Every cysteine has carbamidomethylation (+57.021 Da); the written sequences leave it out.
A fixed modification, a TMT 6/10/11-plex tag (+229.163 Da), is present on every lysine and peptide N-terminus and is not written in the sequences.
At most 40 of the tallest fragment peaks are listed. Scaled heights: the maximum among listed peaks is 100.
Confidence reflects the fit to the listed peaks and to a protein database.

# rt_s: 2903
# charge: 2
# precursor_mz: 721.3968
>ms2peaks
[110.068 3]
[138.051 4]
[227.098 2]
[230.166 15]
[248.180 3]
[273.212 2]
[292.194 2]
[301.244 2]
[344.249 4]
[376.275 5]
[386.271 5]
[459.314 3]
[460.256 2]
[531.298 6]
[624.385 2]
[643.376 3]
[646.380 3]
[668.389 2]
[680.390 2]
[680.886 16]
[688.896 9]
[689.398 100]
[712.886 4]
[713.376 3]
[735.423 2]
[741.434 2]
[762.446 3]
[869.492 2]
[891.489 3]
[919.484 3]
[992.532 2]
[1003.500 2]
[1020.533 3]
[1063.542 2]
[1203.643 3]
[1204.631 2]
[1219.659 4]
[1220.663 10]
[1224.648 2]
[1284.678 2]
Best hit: RQEFEM(ox)K
Estimated confidence: 90%
Next best: -
PTMs: oxidation on M6; Molecular formula: C57[13C]8H106N14[15N]2O18S; Error: -0.7 ppm; Matched intensity: 51%; Bond coverage: 4 of 6; Protein match: Alpha-2-macroglobulin (A2M, Q7SIH1); Taxon: Bos taurus
Assigned peaks:
376.275  y(1)
386.271  b(1)
643.376  b(3)
919.484  b(5)
459.314  y(2)-CH4SO
735.423  y(4)-CH4SO
891.489  a(5)
689.398  p-CH4SO(2+)
712.886  p-NH3(2+)

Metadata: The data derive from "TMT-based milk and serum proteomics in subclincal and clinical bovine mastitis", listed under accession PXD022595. This sample is of Bos taurus origin. Sample details: material: serum. The proteins were cleaved with trypsin. What were the spectra measured on? Q Exactive.